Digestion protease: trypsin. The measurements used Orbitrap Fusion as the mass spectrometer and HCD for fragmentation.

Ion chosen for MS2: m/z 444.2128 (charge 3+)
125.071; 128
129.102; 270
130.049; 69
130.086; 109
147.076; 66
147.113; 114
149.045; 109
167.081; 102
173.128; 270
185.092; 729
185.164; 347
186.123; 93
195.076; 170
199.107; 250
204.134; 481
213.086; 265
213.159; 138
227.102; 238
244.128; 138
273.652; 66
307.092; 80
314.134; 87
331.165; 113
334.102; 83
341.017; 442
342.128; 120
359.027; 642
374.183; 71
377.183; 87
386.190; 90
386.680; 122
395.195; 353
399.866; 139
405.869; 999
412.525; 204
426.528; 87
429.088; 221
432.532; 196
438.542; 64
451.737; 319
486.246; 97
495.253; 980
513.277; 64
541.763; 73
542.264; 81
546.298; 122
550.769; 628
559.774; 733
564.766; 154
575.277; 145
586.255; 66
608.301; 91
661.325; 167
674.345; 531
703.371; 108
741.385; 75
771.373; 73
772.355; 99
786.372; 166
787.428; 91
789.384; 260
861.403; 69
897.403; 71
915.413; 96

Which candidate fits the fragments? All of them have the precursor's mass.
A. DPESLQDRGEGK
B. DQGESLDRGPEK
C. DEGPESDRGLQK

A
Tally of matched b and y ions: 14 for A, 2 for B and 2 for C.

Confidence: confident
Fragment assignments: 129.102 y1-H2O | 130.086 y1-NH3 | 147.113 y1 | 185.092 a2 | 186.123 y2-H2O | 195.076 b2-H2O | 199.107 int. PE-CO | 204.134 y2 | 213.086 b2 | 227.102 int. PE | 273.652 y5^2+ | 314.134 a3 | 331.165 y6^2+ | 342.128 b3 | 386.190 y7-H2O^2+ | 386.680 y7-NH3^2+ | 395.195 y7^2+ | 405.869 y11^3+ | 451.737 y8^2+ | 486.246 y9-H2O^2+ | 495.253 y9^2+ | 513.277 int. LQDR | 546.298 y5 | 550.769 y10-H2O^2+ | 559.774 y10^2+ | 608.301 y11^2+ | 661.325 y6 | 771.373 y7-H2O | 772.355 y7-NH3 | 789.384 y7